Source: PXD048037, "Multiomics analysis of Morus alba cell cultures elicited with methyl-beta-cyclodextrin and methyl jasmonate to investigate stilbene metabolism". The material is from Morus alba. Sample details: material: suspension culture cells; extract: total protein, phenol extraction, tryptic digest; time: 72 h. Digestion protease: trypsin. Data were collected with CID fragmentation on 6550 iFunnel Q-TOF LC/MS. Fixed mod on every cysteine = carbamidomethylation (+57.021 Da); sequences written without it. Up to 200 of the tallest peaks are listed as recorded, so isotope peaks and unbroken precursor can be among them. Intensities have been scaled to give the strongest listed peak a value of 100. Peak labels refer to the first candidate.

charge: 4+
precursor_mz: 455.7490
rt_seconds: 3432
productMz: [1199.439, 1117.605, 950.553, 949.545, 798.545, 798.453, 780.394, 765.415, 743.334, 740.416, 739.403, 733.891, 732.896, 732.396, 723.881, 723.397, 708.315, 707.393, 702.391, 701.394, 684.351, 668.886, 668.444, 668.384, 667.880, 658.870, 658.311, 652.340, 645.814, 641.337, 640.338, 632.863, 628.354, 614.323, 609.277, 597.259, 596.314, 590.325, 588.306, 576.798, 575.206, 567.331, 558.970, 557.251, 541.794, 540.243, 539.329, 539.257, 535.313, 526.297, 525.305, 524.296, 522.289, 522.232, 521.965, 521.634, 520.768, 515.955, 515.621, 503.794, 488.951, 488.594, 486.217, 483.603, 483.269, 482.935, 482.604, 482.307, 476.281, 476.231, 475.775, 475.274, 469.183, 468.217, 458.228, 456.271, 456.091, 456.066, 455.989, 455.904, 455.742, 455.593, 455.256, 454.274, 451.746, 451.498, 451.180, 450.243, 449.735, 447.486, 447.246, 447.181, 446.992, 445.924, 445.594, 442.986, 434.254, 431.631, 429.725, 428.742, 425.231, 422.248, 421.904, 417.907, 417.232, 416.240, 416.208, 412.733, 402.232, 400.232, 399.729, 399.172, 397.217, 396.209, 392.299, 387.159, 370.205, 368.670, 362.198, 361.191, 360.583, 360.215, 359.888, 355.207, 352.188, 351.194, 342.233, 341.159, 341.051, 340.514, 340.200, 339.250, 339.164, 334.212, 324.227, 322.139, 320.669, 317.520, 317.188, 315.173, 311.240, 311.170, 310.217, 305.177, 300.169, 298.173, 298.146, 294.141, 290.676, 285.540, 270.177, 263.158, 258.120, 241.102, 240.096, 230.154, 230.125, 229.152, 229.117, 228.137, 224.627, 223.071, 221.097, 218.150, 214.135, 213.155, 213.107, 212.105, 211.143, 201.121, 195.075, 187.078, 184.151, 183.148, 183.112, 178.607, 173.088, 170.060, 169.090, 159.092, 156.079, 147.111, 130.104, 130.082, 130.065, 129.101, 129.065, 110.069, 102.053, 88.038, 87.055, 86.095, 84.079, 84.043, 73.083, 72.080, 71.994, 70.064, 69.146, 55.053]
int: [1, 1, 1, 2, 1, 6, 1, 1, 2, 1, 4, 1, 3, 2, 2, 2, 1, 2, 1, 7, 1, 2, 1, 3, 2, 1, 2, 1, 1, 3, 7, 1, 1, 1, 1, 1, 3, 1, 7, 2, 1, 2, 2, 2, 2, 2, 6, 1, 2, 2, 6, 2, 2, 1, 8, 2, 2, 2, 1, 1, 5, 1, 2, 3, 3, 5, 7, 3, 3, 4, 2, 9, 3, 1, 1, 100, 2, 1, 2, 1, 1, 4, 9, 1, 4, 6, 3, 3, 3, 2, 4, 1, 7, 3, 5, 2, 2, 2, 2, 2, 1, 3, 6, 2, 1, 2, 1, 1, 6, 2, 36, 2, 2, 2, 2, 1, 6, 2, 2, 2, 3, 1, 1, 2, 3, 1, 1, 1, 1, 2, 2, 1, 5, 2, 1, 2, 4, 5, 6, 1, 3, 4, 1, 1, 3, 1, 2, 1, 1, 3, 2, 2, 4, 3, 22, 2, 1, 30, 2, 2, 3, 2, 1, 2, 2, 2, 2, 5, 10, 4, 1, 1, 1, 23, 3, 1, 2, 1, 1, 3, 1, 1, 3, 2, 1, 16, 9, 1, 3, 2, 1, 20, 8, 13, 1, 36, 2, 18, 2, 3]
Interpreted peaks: 147.111 is y1, 218.150 is y2, 355.207 is y3, 525.305 is y5, 263.158 is y5 2+, 640.338 is y6, 320.669 is y6 2+, 739.403 is y7, 370.205 is y7 2+, 949.545 is y9, 475.274 is y9 2+, 317.188 is y9 3+, 539.329 is y10 2+, 359.888 is y10 3+, 421.904 is y11 3+, 667.880 is y12 2+, 445.594 is y12 3+, 732.396 is y13 2+, 488.594 is y13 3+, 521.634 is y14 3+, 486.217 is b4, 557.251 is b5, 743.334 is b6, 129.101 is y1-H2O, 201.121 is y2-NH3, 658.870 is y12-H2O 2+, 723.397 is y13-H2O 2+, 723.881 is y13-NH3 2+, 240.096 is b2-H2O, 339.164 is b3-H2O, 469.183 is b4-NH3, 476.231 is b8-NH3 2+, 102.053 is a1, 451.498 is precursor-NH3 4+, 455.742 is precursor 4+, 483.269 is int(AWKP), 70.064 is P immonium, 72.080 is V immonium, 84.043 is E-H2O immonium, 84.079 is K-NH3 immonium, 86.095 is L/I immonium, 88.038 is D immonium, 110.069 is H immonium, 159.092 is W immonium, 73.083 is V immonium 13C, 130.104 is y1-H2O 13C, 241.102 is b2-H2O 13C, 317.520 is y9 3+ 13C, 445.924 is y12 3+ 13C, 451.746 is precursor-NH3 4+ 13C, 455.989 is precursor 4+ 13C, 475.775 is y9 2+ 13C, 476.281 is y9 2+ 13C2, 641.337 is y6 13C, 668.384 is y12 2+ 13C, 668.886 is y12 2+ 13C2, 950.553 is y9 13C
Suggested sequence: EQVEAWKPIVDAVHAK
Reliability: very high, 99%
PTMs: none; Monoisotopic mass: 1818.9628 Da; Precursor error: +2.2 ppm; Measured neutral mass: 1818.967 Da